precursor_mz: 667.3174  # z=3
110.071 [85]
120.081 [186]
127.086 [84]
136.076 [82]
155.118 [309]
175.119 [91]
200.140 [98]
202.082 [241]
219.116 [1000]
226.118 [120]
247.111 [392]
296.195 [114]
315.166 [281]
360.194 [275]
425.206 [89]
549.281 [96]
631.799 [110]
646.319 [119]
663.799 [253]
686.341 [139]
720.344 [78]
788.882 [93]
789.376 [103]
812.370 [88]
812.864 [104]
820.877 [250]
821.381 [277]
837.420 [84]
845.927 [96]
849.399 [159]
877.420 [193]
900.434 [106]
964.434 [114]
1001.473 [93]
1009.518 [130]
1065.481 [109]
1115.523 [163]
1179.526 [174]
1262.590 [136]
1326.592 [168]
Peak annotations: 219.116 is a2+ | 247.111 is b2+ | 315.166 is int. ISN | 821.381 is y13++ isotope | 360.194 is b3+ | 663.799 is y10++ | 820.877 is y13++ | 202.082 is int. SN | 877.420 is y14++ | 120.081 is imm F | 1179.526 is y9+ | 1326.592 is y10+ | 1115.523 is y9-CH4SO+ | 849.399 is y6+ | 686.341 is y5+ | 1262.590 is y10-CH4SO+ | 296.195 is b3-CH4SO+ | 964.434 is y7+ | 631.799 is y10-CH4SO++ | 1065.481 is y8+ | 900.434 is y7-CH4SO+ | 812.864 is y13-NH3++ isotope | 789.376 is y13-CH4SO++ isotope | 549.281 is y4+ | 788.882 is y13-CH4SO++ | 1001.473 is y8-CH4SO+ | 175.119 is y1+ | 425.206 is y6++ | 812.370 is y13-NH3++ | 110.071 is imm H | 136.076 is imm Y | 720.344 is y11++
Peptide candidates:
1) M[Oxidation]VISNIFNTDYHM[Oxidation]NLR - high
Mods: oxidation on M1 and oxidation on M13; Molecular formula: C86H134N24O27S2; Mass error: +0.6 ppm; Intensity explained: 85%; Backbone bonds with an ion: 11 of 15; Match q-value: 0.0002; Precursor neutral mass: 1998.930 Da; Order taken from the database: M1-V2, S4-N5, M13-L15

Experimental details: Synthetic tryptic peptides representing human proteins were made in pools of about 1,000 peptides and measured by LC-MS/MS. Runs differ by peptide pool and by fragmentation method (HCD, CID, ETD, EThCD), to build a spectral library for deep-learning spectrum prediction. Conditions of this sample: run type: standard; material: synthetic tryptic peptide pool. The measurements used Orbitrap Fusion ETD as the mass spectrometer and HCD for fragmentation. Material: synthetic peptides.